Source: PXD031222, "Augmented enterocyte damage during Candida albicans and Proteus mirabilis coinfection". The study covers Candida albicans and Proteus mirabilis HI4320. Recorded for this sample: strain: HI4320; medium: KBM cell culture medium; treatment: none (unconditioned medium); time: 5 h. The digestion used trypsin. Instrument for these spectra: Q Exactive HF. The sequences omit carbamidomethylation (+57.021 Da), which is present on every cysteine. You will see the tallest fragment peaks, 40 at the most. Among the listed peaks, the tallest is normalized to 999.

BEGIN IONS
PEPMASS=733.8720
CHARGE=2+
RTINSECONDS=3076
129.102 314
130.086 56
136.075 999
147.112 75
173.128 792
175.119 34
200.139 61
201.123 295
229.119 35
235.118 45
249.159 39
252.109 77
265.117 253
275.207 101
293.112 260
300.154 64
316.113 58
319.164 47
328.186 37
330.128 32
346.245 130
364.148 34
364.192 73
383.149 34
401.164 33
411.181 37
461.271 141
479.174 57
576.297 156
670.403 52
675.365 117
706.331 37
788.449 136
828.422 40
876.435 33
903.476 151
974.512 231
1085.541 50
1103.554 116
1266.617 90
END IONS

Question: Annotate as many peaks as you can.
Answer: 147.112 = y1; 275.207 = y2; 346.245 = y3; 461.271 = y4; 576.297 = y5; 675.365 = y6; 788.449 = y7; 903.476 = y8; 974.512 = y9; 1103.554 = y10; 1266.617 = y11; 201.123 = b2; 129.102 = y1-H2O; 130.086 = y1-NH3; 1085.541 = y10-H2O; 173.128 = a2; 200.139 = internal AK; 229.119 = internal DL; 265.117 = internal YE-CO; 293.112 = internal YE; 300.154 = internal ADL; 316.113 = internal EAD; 328.186 = internal DLV; 330.128 = internal VDD; 364.148 = internal YEA; 401.164 = internal VDDA; 479.174 = internal YEAD; 136.075 = immonium Y

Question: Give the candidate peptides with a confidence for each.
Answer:
* SLYEADLVDDAKK, probability 0.99

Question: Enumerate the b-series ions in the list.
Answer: b2.

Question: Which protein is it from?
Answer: Phosphoglycerate kinase (pgk, B4EUH8, Proteus mirabilis), residues 232 to 244.

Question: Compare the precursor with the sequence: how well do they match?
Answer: Against the calculated m/z of 733.8723, the error is -0.4 ppm.

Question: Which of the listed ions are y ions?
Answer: y1, y2, y3, y4, y5, y6, y7, y8, y9, y10 and y11.